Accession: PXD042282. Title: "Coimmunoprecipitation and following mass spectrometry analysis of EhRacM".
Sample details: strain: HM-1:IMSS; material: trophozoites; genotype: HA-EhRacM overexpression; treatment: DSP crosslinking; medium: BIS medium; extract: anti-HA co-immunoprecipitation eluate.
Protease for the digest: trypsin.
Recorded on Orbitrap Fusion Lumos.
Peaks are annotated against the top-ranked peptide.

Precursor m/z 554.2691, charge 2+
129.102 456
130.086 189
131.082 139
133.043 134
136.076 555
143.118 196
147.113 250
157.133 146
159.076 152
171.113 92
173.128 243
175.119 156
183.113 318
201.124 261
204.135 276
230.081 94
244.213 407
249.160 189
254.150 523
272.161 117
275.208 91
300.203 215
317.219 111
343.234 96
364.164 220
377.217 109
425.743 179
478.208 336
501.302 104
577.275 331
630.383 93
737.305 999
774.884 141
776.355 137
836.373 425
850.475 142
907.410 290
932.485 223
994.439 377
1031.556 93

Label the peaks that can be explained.
147.113: y1
204.135: y2
364.164: y3
478.208: y4
577.275: y5
737.305: y6
836.373: y7
907.410: y8
994.439: y9
201.124: b2
272.161: b3
129.102: y1-H2O
130.086: y1-NH3
183.113: b2-H2O
254.150: b3-H2O
173.128: a2
131.082: SA-CO internal
143.118: AV-CO internal
159.076: SA internal
171.113: AV internal
133.043: immonium C(cam)

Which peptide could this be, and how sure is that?
LSAVC[+57.0215]VNC[+57.0215]GK
Chance of being right: 99%

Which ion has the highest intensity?
At m/z 737.305: y6, corresponding to the last 6 residues (CVNCGK), charge 1+.

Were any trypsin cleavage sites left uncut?
No missed cleavages.

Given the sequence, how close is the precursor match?
Error +2.2 ppm vs. calculated m/z 554.2679.